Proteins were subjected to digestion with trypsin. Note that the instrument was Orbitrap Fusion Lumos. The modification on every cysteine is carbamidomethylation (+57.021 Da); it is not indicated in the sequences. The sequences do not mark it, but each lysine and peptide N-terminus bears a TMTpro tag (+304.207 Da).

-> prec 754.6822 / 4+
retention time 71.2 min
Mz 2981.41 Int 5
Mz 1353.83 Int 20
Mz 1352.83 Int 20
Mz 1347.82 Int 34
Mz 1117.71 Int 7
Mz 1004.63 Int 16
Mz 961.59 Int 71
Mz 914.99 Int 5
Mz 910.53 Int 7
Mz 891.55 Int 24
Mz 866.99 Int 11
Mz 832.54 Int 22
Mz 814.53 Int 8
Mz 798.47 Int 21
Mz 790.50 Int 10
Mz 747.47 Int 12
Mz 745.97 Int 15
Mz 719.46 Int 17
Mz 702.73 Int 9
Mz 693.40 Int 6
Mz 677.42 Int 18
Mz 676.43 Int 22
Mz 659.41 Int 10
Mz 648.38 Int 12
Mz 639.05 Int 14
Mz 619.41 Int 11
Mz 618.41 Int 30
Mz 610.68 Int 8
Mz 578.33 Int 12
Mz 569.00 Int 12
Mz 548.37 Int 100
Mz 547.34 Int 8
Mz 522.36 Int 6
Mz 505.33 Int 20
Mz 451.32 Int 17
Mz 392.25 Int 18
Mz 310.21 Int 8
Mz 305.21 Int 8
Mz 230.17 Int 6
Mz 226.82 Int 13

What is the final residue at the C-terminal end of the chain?
K, lysine.

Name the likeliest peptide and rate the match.
* ELPQYIKDHPIYYAGPAK	0.99

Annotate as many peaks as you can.
451.32 = y1 +K, 522.36 = y2 +A, 619.41 = y3 +P, 310.21 = y3(2+), 676.43 = y4 +G, 747.47 = y5 +A, 910.53 = y6 +Y, 547.34 = b2 +EL, 798.47 = b8(2+), 866.99 = b9(2+) +H, 578.33 = b9(3+), 610.68 = b10(3+) +P, 648.38 = b11(3+) +I, 702.73 = b12(3+) +Y, 505.33 = y2-NH3, 659.41 = y4-NH3, 305.21 = tag ion
Probably co-isolated: SIITLEPK (2+, m/z 754.98): 548.37 = y2, 618.41 = b3, 677.42 = y3, 719.46 = b4, 790.50 = y4, 832.54 = b5, 891.55 = y5, 961.59 = b6, 1004.63 = y6, 1117.71 = y7